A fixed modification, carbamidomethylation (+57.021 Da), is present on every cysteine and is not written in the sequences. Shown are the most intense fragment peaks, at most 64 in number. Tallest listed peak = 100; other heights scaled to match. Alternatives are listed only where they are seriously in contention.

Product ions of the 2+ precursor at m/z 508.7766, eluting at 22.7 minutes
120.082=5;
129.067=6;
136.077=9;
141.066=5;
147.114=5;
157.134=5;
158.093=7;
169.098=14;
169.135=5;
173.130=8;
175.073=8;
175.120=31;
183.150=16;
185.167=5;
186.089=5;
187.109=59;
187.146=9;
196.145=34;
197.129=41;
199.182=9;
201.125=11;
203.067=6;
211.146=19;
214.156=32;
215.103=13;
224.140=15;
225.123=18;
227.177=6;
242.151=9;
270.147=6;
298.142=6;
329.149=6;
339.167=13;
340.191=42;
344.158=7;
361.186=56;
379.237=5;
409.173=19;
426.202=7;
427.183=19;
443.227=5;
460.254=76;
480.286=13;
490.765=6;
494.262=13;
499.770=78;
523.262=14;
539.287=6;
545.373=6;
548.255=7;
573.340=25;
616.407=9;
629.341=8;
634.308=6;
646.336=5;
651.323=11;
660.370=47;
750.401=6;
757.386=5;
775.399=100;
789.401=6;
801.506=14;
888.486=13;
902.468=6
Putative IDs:
- QLDSIVGER, 90%
Modified residues: none
Formula: C42H73N13O16
Calculated monoisotopic mass: 1015.5298 Da
Mass error: +8.7 ppm
Share of listed intensity explained: 56%
Neutral mass: 1015.539 Da
Annotation: y1 (175.12); y3 (361.19); y4 (460.25); y5 (573.34); y6 (660.37); y7 (775.40); y8 (888.49); b2 (242.15); y1-NH3 (158.09); y3-NH3 (344.16); y4-NH3 (443.23); y7-H2O (757.39); b2-H2O (224.14); b2-NH3 (225.12); b3-H2O (339.17); b4-H2O (426.20); b4-NH3 (427.18); b5-H2O (539.29); a2 (214.16); precursor-H2O^2+ (499.77); int. SI-CO (173.13); int. DS-CO (175.07); int. SI (201.13); int. DS (203.07)

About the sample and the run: Species: Homo sapiens. Recorded for this sample: material: iPSC-derived neural progenitor cells; extract: IVNS1ABP antibody co-immunoprecipitation. The digestion used trypsin. Fragmentation by HCD; spectra measured on LTQ Orbitrap Elite.